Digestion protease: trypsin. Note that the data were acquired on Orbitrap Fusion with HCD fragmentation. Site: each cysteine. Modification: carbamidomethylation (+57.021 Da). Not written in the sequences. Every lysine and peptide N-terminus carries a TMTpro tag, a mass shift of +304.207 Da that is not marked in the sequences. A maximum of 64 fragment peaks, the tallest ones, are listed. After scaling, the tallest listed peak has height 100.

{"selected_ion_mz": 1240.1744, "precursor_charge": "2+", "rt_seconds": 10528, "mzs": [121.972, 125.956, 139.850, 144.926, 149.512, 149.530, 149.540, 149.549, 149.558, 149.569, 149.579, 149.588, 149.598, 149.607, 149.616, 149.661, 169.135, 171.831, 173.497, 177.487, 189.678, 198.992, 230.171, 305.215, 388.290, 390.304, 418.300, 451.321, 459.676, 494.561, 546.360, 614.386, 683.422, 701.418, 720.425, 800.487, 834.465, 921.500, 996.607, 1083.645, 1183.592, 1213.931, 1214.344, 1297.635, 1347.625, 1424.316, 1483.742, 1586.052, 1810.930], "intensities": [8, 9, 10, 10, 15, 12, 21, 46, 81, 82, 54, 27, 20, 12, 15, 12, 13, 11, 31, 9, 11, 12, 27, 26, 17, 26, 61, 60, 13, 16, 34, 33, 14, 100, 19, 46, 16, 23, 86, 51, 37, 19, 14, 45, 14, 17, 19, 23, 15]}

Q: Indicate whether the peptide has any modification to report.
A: No, there is none to report.

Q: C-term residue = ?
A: Lysine, written K.

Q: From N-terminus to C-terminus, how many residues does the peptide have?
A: 17 residues long.

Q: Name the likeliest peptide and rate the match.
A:
#1 IQSSNSFDNVSPVVSYK 99%

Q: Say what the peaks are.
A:
mz,ion
305.215,whole tag
390.304,a1
418.300,b1
451.321,y1
546.360,b2
614.386,y2
701.418,y3
720.425,b4
800.487,y4
834.465,b5
921.500,b6
996.607,y6
1083.645,y7
1183.592,b8
1297.635,b9
1483.742,b11

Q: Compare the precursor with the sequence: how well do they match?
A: The m/z should be 1240.1699 in theory, so the error is +3.7 ppm.

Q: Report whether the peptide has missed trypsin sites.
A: It has none.